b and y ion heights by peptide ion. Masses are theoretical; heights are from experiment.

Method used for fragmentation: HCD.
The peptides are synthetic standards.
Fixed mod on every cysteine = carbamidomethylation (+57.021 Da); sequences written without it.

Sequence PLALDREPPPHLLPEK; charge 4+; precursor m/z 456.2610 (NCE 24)
537.967 1.00 "y14^3+";
575.661 0.57 "y15^3+";
408.556 0.40 "b11^3+";
446.251 0.29 "b12^3+";
446.748 0.26 "b8^2+";
373.208 0.21 "y3";
514.300 0.18 "y9^2+";
211.144 0.18 "b2";
483.945 0.18 "b13^3+";
559.310 0.17 "b15^3+";
599.376 0.17 "y5";
486.292 0.16 "y4";
147.113 0.15 "y1";
438.251 0.13 "y11^3+";
495.274 0.13 "b9^2+";
398.222 0.13 "b7^2+";
612.330 0.11 "b11^2+";
725.414 0.06 "b13^2+";
543.801 0.05 "b10^2+";
668.872 0.04 "b12^2+";
282.181 0.03 "b3";
736.435 0.03 "y6";
333.700 0.03 "b6^2+";
510.292 0.02 "b5";
833.488 0.02 "y7";
465.774 0.02 "y8^2+";
516.296 0.02 "b14^3+";
476.593 0.01 "y12^3+";
300.192 0.01 "y5^2+";
343.203 0.01 "y9^3+";
417.248 0.01 "y7^2+";
276.155 0.01 "y2"

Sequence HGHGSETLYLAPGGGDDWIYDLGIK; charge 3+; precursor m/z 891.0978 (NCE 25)
753.367 1.00 "y14^2+";
491.723 0.69 "b9^2+";
548.265 0.46 "b10^2+";
1505.727 0.40 "y14";
1166.559 0.35 "b11";
583.783 0.30 "b11^2+";
982.438 0.20 "b9";
982.450 0.20 "b19^2+";
410.191 0.19 "b8^2+";
788.886 0.16 "y15^2+";
819.374 0.16 "b8";
1095.522 0.10 "b10";
708.393 0.07 "y6";
1408.674 0.06 "y13";
147.113 0.06 "y1";
430.302 0.05 "y4";
1007.556 0.04 "y8";
1122.583 0.04 "y9";
821.477 0.04 "y7";
1576.764 0.04 "y15";
1351.653 0.04 "y12";
317.218 0.03 "y3";
1294.631 0.03 "y11";
353.649 0.03 "b7^2+";
545.329 0.02 "y5";
260.197 0.02 "y2"

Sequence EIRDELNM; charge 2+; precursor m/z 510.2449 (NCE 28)
643.305 1.00 "b5";
756.389 0.92 "b6";
870.432 0.88 "b7";
150.058 0.75 "y1";
264.101 0.31 "y2";
514.262 0.17 "b4";
777.356 0.10 "y6";
399.235 0.06 "b3";
243.134 0.02 "b2";
322.156 0.01 "b5^2+";
378.698 0.01 "b6^2+";
445.724 0.01 "y7^2+";
377.185 0.01 "y3";
435.719 0.01 "b7^2+"

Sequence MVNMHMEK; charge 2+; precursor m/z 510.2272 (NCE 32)
789.338 1.00 "y6";
888.407 0.33 "y7";
544.255 0.29 "y4";
147.113 0.25 "y1";
231.116 0.22 "b2";
675.295 0.20 "y5";
407.196 0.15 "y3";
444.707 0.12 "y7^2+";
345.159 0.11 "b3";
613.258 0.10 "b5";
276.155 0.08 "y2";
395.173 0.07 "y6^2+";
873.342 0.03 "b7"

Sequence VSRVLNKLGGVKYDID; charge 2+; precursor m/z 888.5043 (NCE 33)
765.444 1.00 "b14^2+";
821.986 0.50 "b15^2+";
626.398 0.45 "b12^2+";
707.930 0.26 "b13^2+";
797.499 0.20 "b7";
1123.695 0.19 "b11";
653.314 0.18 "y5";
910.583 0.15 "b8";
669.404 0.13 "b6";
555.361 0.11 "b5";
343.209 0.11 "b3";
562.351 0.10 "b11^2+";
1251.790 0.09 "b12";
1024.626 0.09 "b10";
967.605 0.07 "b9";
866.425 0.06 "y8";
247.129 0.06 "y2";
442.277 0.04 "b4";
979.509 0.03 "y9";
512.817 0.02 "b10^2+";
455.795 0.02 "b8^2+";
525.219 0.02 "y4";
752.383 0.02 "y6";
809.404 0.02 "y7";
484.306 0.02 "b9^2+";
838.970 0.01 "y15^2+";
1414.853 0.01 "b13";
1334.731 0.01 "y12";
1107.604 0.01 "y10";
1529.880 0.01 "b14";
187.108 0.01 "b2"

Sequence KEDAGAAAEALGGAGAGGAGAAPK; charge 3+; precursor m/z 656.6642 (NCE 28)
756.400 1.00 "y10";
628.341 0.92 "y8";
941.480 0.68 "y13";
914.421 0.67 "b10";
244.166 0.44 "y2";
884.458 0.32 "y12";
457.714 0.30 "b10^2+";
843.384 0.28 "b9";
699.378 0.26 "y9";
571.320 0.23 "y7";
571.278 0.23 "b13^2+";
1027.505 0.20 "b11";
422.196 0.19 "b9^2+";
635.307 0.18 "b15^2+";
827.437 0.18 "y11";
315.203 0.14 "y3";
542.767 0.14 "b12^2+";
443.261 0.13 "y5";
714.342 0.13 "b8";
606.796 0.12 "b14^2+";
1141.548 0.12 "b13";
643.305 0.12 "b7";
1084.527 0.11 "b12";
514.256 0.10 "b11^2+";
572.267 0.09 "b6";
1054.564 0.07 "y14";
471.244 0.07 "y13^2+";
514.298 0.07 "y6";
527.786 0.06 "y14^2+";
670.826 0.05 "b16^2+";
147.113 0.05 "y1";
414.222 0.05 "y11^2+";
357.674 0.04 "b8^2+";
378.704 0.04 "y10^2+";
791.876 0.04 "b20^2+";
386.240 0.04 "y4";
727.847 0.04 "b18^2+";
1212.585 0.03 "b14";
442.733 0.03 "y12^2+";
862.914 0.02 "b22^2+";
444.209 0.02 "b4";
1269.607 0.02 "b15";
350.193 0.02 "y9^2+";
763.366 0.02 "b19^2+";
1125.601 0.01 "y15";
563.304 0.01 "y15^2+";
322.156 0.01 "b7^2+";
258.145 0.01 "b2";
373.172 0.01 "b3";
911.440 0.01 "b23^2+";
1397.666 0.01 "b17"

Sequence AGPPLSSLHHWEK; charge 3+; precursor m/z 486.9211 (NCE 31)
617.322 1.00 "y10^2+";
665.849 0.26 "y11^2+";
1023.501 0.23 "y8";
599.294 0.20 "y4";
568.796 0.17 "y9^2+";
512.254 0.15 "y8^2+";
462.235 0.12 "y3";
736.353 0.11 "y5";
129.066 0.10 "b2";
147.113 0.09 "y1";
1136.585 0.08 "y9";
936.469 0.06 "y7";
300.150 0.06 "y4^2+";
1233.637 0.06 "y10";
276.155 0.05 "y2";
368.680 0.05 "y5^2+";
849.437 0.04 "y6";
694.359 0.04 "y12^2+";
226.119 0.03 "b3";
468.738 0.02 "y7^2+";
425.222 0.02 "y6^2+";
323.171 0.01 "b4"

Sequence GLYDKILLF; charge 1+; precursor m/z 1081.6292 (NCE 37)
690.382 1.00 "b6";
171.113 0.49 "b2";
449.203 0.35 "b4";
334.176 0.33 "b3";
803.466 0.21 "b7";
577.298 0.21 "b5";
279.170 0.04 "y2";
166.086 0.02 "y1"

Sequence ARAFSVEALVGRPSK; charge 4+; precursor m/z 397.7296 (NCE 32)
544.320 1.00 "y5";
533.283 0.83 "b5";
643.389 0.82 "y6";
322.198 0.29 "y6^2+";
632.352 0.24 "b6";
756.473 0.19 "y7";
446.251 0.19 "b4";
378.740 0.17 "y7^2+";
414.259 0.17 "y8^2+";
272.664 0.14 "y5^2+";
478.780 0.11 "y9^2+";
331.198 0.09 "y3";
299.183 0.08 "b3";
761.394 0.08 "b7";
228.146 0.08 "b2";
506.291 0.07 "y14^3+";
827.510 0.06 "y8";
147.113 0.06 "y1";
267.145 0.05 "b5^2+";
487.299 0.03 "y4";
832.431 0.02 "b8";
234.145 0.02 "y2";
956.552 0.01 "y9";
215.134 0.01 "y6^3+";
452.258 0.01 "b13^3+";
252.829 0.01 "y7^3+";
945.515 0.01 "b9"

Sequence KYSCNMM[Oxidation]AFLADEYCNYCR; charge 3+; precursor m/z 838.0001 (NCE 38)
175.119 1.00 "y1";
772.286 0.88 "y5";
935.350 0.77 "y6";
1064.392 0.63 "y7";
1179.419 0.61 "y8";
1002.384 0.45 "b8";
612.256 0.43 "y4";
653.271 0.43 "b5";
1250.457 0.39 "y9";
784.312 0.39 "b6";
335.150 0.29 "y2";
466.177 0.27 "b7^2+";
498.213 0.21 "y3"

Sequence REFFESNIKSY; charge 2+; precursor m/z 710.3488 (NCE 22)
1023.489 1.00 "b8";
619.812 0.85 "b10^2+";
910.405 0.32 "b7";
397.208 0.27 "y3";
269.113 0.17 "y2";
1151.584 0.17 "b9";
709.330 0.12 "b5";
576.296 0.11 "b9^2+";
567.777 0.10 "y9^2+";
512.248 0.05 "b8^2+";
796.362 0.05 "b6";
580.288 0.05 "b4";
510.292 0.04 "y4";
455.706 0.03 "b7^2+";
433.219 0.03 "b3";
182.081 0.03 "y1";
355.169 0.02 "b5^2+";
286.151 0.02 "b2";
624.335 0.01 "y5";
1134.547 0.01 "y9";
840.410 0.01 "y7"

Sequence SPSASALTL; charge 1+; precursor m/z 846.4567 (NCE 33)
501.230 1.00 "b6";
343.161 0.81 "b4";
185.092 0.52 "b2";
430.193 0.47 "b5";
614.314 0.41 "b7";
272.124 0.36 "b3";
233.150 0.26 "y2";
715.362 0.10 "b8";
346.234 0.03 "y3";
759.425 0.02 "y8";
132.102 0.01 "y1"